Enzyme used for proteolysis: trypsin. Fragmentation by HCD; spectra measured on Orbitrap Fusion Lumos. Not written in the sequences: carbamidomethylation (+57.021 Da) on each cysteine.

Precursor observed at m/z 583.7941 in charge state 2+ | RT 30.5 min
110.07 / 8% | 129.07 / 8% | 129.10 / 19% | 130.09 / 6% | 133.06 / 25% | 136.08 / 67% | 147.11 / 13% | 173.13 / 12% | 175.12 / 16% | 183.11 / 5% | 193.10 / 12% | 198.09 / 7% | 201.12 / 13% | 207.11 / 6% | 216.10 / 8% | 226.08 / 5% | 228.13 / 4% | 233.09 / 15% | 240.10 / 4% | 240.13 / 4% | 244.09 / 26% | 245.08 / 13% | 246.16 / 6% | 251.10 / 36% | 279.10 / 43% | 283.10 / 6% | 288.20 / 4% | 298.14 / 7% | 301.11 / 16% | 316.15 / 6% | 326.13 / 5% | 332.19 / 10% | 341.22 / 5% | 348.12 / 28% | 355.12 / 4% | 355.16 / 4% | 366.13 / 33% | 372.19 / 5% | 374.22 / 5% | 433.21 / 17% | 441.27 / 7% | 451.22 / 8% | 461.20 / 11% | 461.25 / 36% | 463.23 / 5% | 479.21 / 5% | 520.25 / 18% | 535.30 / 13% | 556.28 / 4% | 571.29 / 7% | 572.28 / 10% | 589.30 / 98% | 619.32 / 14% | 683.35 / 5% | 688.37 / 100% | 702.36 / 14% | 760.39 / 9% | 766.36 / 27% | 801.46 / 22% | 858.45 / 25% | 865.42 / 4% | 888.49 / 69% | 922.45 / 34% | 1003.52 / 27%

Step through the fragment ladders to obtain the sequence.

The uncharged mass of the precursor at m/z 583.7941 (2+) is 1165.574 Da.

y fragments, read from the C-terminus, starting with one water and one proton (19.018):
y1 175.12: +156.10 = R
y2 246.16: +71.04 = A
y3 374.22: +128.06 = Q
y4 461.25: +87.03 = S
y5 589.30: +128.05 = Q
y6 688.37: +99.07 = V
y7 801.46: +113.09 = L/I
y8 888.49: +87.03 = S
y9 1003.52: +115.03 = D
Mass difference, last y ion to MH+: 163.06 = Y

b ladder, starting at 1.007 for a proton, read from the N-terminus:
b2 279.10: +278.09 = a gap consistent with D + Y, or F + M, or M + M(+15.99)
b3 366.13: +87.03 = S
b4 479.21: +113.08 = L/I

Spectrum assigned to YDSLVQSQAR (calc. 1165.573 Da). The ladders do not distinguish L from I.

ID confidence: firm, 99%
Fragment annotation:
- 175.12: y1
- 246.16: y2
- 374.22: y3
- 461.25: y4
- 589.30: y5
- 688.37: y6
- 801.46: y7
- 888.49: y8
- 1003.52: y9
- 279.10: b2
- 366.13: b3
- 479.21: b4
- 571.29: y5-H2O
- 572.28: y5-NH3
- 348.12: b3-H2O
- 461.20: b4-H2O
- 251.10: a2
- 451.22: a4
- 173.13: SL-CO internal
- 183.11: SL-H2O internal
- 198.09: QS-H2O internal
- 201.12: SL internal
- 216.10: QS internal
- 228.13: VQ internal
- 298.14: DSL-H2O internal
- 316.15: DSL internal
- 341.22: LVQ internal
- 136.08: immonium Y